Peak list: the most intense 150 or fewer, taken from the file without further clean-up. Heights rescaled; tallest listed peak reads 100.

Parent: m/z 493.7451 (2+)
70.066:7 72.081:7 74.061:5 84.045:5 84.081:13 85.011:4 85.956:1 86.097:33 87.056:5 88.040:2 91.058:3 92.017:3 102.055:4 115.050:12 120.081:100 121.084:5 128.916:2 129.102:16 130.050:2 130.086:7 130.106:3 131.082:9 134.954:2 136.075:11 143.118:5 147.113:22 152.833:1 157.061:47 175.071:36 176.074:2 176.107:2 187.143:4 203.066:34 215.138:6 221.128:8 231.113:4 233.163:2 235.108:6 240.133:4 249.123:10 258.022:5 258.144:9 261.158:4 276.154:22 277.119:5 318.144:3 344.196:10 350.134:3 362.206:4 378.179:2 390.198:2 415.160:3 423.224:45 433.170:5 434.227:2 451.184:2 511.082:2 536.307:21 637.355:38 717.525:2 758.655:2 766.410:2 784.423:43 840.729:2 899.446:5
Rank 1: SDFTIFEK (confidence 0.99)
Molecular formula: C46H67N9O15; Calculated monoisotopic mass: 985.4757 Da; Source protein: Uncharacterized protein (SAMN05444388_11568, A0A1M5V0J2); Neutral mass: 985.476 Da; Order taken from the database: none
Assignments:
ion	m/z
imm T	74.06
imm E-H2O	84.05
imm K-NH3	84.08
imm L/I	86.10
imm D	88.04
imm E	102.06
imm F	120.08
imm F isotope	121.08
y1-H2O	129.10
y1-NH3	130.09
y1-H2O isotope	130.11
y1	147.11
a2	175.07
a2 isotope	176.07
internal TI-CO	187.14
b2	203.07
internal TI	215.14
internal FT-CO	221.13
internal FT-H2O	231.11
internal IF-CO	233.16
internal FT	249.12
y2-H2O	258.14
internal IF	261.16
y2	276.15
internal FE	277.12
internal FTI-H2O	344.20
b3	350.13
internal FTI	362.21
y3	423.22
b4-H2O	433.17
b4	451.18
y4	536.31
y5	637.36
y6-H2O	766.41
y6	784.42
y7	899.45

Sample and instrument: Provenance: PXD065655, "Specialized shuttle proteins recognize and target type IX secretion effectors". Biological source: Flavobacterium johnsoniae. The study asks which PorP/SprF-like shuttle proteins recognize Type B C-terminal domains (CTDs) of type IX secretion substrates in Flavobacterium johnsoniae. Strains producing sfGFP fused to various CTDs, or periplasmic sfGFP as a control, were cross-linked and anti-GFP pull-downs were analysed by label-free quantitative proteomics, with three biological replicates each injected three times. Recorded for this sample: strain: CJ1827 (streptomycin-resistant derivative of ATCC 17061); material: cell lysate; medium: Casitone Yeast Extract (CYE); extract: anti-GFP co-immunoprecipitation after DSSO cross-linking. Digestion protease: trypsin. Spectra were acquired on Q Exactive Plus. Peaks come from MaxQuant's processed lists, in which most multiply charged fragments are given as 1+.